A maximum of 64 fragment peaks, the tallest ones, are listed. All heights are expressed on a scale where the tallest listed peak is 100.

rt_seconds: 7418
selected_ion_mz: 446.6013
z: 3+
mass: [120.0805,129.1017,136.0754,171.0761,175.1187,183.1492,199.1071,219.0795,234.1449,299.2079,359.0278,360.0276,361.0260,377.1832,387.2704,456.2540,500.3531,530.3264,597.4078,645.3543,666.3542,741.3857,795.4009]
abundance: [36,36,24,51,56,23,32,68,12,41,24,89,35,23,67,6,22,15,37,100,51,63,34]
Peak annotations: 175.12 is y1 | 299.21 is y5++ | 387.27 is y3 | 456.25 is b4 | 500.35 is y4 | 597.41 is y5 | 741.39 is b7
First choice: IRDALGDPILVR, probability 0.90
Calculated mass: 1336.7827 Da
Cleavages seen: 5 of 11
Protein's organism: Pseudomonas putida
Measured neutral mass: 1336.782 Da
Order not fixed by the main ion series: I1-A4, L5-D7, L10-V11

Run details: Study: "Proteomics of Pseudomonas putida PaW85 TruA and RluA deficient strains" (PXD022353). Organism of origin: Pseudomonas putida KT2440. Sample details: strain: PaW85 (KT2440 isogenic); material: whole cells; genotype: wild type; medium: M9 glucose + casamino acids; time: mid-log phase. The protease here was trypsin. The spectra were recorded on LTQ Orbitrap XL.